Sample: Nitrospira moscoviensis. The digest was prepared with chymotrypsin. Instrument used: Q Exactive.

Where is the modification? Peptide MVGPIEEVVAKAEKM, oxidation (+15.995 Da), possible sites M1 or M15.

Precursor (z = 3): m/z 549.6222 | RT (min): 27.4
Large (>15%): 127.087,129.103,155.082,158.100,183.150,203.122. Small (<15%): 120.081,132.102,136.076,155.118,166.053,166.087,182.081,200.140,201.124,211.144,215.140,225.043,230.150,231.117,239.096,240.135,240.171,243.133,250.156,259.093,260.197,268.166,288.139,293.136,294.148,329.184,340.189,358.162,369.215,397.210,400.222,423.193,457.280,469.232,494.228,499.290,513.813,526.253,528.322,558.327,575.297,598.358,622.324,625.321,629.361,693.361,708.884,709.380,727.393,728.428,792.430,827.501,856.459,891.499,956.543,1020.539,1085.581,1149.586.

Evidence: b2 at 231.117, y6 at 693.361 and y7 at 792.430. Fits M15. Does not fit M1. Modification site M15, peptide MVGPIEEVVAKAEKM[Oxidation].

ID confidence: secure, 99%
Peak annotations: 203.12 -> a2 | 231.12 -> b2 | 693.36 -> y6 | 792.43 -> y7 | 166.05 -> y1 | 294.15 -> y2 | 494.23 -> y4 | 268.17 -> int. GPI | 622.32 -> y5 | 728.43 -> y7-CH4SO | 891.50 -> y8 | 1020.54 -> y9 | 1149.59 -> y10 | 397.21 -> int. GPIE | 629.36 -> y6-CH4SO | 340.19 -> int. PIE | 575.30 -> y10^2+ | 358.16 -> int. EEV | 230.15 -> y2-CH4SO | 558.33 -> y5-CH4SO | 956.54 -> y9-CH4SO | 288.14 -> b3 | 469.23 -> int. PIEE | 457.28 -> int. KAEK | 1085.58 -> y10-CH4SO | 827.50 -> y8-CH4SO | 329.18 -> int. KAE | 423.19 -> y3 | 400.22 -> int. AKAE